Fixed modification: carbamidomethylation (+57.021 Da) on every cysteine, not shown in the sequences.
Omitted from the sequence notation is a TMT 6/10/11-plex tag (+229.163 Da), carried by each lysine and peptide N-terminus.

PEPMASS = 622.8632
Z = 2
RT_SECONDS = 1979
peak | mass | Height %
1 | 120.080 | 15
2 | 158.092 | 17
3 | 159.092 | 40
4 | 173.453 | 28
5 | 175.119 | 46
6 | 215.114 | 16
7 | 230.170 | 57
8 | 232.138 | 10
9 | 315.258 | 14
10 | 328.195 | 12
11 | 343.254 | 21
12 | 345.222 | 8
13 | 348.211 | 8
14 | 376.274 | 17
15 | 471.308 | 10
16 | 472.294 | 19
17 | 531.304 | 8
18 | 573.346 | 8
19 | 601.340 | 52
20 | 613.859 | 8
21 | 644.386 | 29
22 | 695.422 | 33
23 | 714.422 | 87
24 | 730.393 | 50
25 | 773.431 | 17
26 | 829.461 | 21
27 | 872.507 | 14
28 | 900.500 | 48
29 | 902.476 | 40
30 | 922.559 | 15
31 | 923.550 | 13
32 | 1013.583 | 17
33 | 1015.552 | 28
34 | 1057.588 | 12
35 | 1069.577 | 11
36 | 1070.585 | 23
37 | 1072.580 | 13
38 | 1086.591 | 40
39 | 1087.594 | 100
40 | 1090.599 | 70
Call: LEELWLGR [almost certain]
Mods: only the fixed ones
Precursor error: -0.7 ppm
Bond coverage: 7 of 7
Protein: Protein phosphatase 1 regulatory inhibitor subunit PPP1R7 homolog (At5g19680, Q84WJ9)
Measured neutral mass: 1243.712 Da
Residues whose order the peaks leave open: none
Matched peaks: 158.09 y1-NH3 | 159.09 imm(W) | 175.12 y1 | 215.11 y2-NH3 | 230.17 cleaved tag | 232.14 y2 | 315.26 a1 | 328.20 y3-NH3 | 343.25 b1 | 345.22 y3 | 472.29 b2 | 531.30 y4 | 573.35 a3 | 601.34 b3 | 613.86 precursor-H2O^2 | 644.39 y5 | 714.42 b4 | 773.43 y6 | 872.51 a5 | 900.50 b5 | 902.48 y7 | 1013.58 b6

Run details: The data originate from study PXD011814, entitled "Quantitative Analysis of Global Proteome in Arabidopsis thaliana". The sample was prepared from Arabidopsis thaliana. Recorded for this sample: material: seedling. Peptides were produced with trypsin as the protease. Fragmentation was carried out by HCD, with Q Exactive as the instrument.